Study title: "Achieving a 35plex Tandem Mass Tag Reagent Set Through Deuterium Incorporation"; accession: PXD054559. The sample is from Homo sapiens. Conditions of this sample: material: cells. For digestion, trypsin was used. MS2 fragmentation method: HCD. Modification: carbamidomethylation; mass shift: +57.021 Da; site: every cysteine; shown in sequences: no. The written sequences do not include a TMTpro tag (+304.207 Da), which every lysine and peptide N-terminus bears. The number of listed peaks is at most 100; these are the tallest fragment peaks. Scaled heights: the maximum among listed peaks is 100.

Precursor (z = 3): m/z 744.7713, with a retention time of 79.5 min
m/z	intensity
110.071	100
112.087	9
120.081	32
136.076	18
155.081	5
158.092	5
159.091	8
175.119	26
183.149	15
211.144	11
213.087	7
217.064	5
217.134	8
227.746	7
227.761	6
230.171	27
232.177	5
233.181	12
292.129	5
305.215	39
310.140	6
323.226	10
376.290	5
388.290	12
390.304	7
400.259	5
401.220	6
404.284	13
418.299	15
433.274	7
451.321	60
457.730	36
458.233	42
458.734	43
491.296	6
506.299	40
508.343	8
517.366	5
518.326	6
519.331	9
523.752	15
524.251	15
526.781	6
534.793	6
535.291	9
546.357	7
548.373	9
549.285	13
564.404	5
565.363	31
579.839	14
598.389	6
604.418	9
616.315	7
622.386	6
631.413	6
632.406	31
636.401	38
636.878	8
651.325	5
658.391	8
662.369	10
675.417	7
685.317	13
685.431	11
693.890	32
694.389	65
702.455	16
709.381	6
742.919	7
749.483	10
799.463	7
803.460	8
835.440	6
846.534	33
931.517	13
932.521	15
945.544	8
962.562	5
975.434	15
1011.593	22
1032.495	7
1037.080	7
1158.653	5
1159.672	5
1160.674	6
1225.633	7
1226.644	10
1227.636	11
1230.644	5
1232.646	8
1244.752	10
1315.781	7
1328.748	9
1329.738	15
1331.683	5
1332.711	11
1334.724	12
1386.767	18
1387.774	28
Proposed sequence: RLQPPDFIDPLANK
Chance of being right: 0.98
Modifications: only the fixed ones
Calculated mass: 2231.2923 Da
Precursor error: -0.1 ppm
Bonds covered: 9 of 13
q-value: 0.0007
Precursor neutral mass: 2231.292 Da
Residues whose order the peaks leave open: R1-Q3, P5-D6, I8-D9
Peak annotations:
| m/z | ion |
|---|---|
| 112.087 | imm R-NH3 |
| 120.081 | imm F |
| 305.215 | intact tag |
| 310.140 | internal-PPD |
| 400.259 | b4++ |
| 451.321 | y1+ |
| 506.299 | b6++ |
| 565.363 | y2+ |
| 579.839 | b7++ |
| 636.401 | y3+ |
| 685.317 | internal-PPDFID |
| 685.431 | b3-NH3+ |
| 693.890 | b9++ |
| 702.455 | b3+ |
| 749.483 | y4+ |
| 846.534 | y5+ |
| 1011.593 | b6+ |
| 1158.653 | b7+ |
| 1386.767 | b9+ |
| 1387.774 | b9+ 13C |